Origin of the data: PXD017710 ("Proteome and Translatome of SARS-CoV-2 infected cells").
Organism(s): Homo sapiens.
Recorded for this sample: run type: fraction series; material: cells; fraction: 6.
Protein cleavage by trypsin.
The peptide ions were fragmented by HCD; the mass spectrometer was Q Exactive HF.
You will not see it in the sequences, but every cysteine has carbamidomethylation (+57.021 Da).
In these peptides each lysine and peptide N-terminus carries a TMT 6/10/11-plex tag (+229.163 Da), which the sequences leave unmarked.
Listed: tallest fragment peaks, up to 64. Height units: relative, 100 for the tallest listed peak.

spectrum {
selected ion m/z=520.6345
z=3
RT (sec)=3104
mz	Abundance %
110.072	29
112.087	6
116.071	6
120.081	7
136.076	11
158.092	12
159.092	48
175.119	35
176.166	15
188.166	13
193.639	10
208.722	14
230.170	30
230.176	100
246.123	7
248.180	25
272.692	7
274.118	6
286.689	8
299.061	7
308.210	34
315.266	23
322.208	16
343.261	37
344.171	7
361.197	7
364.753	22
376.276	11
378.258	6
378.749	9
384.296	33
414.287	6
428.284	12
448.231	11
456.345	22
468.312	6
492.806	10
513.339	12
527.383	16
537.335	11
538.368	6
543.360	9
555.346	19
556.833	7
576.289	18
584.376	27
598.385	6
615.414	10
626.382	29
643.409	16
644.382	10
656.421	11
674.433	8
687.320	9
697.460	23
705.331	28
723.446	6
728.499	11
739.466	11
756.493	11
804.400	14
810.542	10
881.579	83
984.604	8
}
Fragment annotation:
* 112.087 = R-NH3 immonium
* 158.092 = y1-NH3
* 159.092 = W immonium
* 175.119 = y1
* 193.639 = b1(2+)
* 230.170 = cleaved tag
* 286.689 = b3(2+)
* 322.208 = b4(2+)
* 344.171 = y2-NH3
* 361.197 = y2
* 378.749 = b5(2+)
* 428.284 = b6(2+)
* 448.231 = y3
* 468.312 = b2-NH3
* 492.806 = b7(2+)
* 555.346 = b3-NH3
* 556.833 = b8(2+)
* 576.289 = y4
* 615.414 = a4
* 626.382 = b4-NH3
* 643.409 = b4
* 687.320 = y5-H2O
* 705.331 = y5
* 728.499 = a5
* 739.466 = b5-NH3
* 756.493 = b5
* 804.400 = y6
* 984.604 = b7
Potential peptides:
- RVSAIVEQSWR, secure
Elemental formula: C66[13C]4H115N20[15N]O19
Mass error: +2.2 ppm
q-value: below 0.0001
Protein match: Ubiquitin-conjugating enzyme E2 A (UBE2A, P49459)
Residues: 140-150
Species: Homo sapiens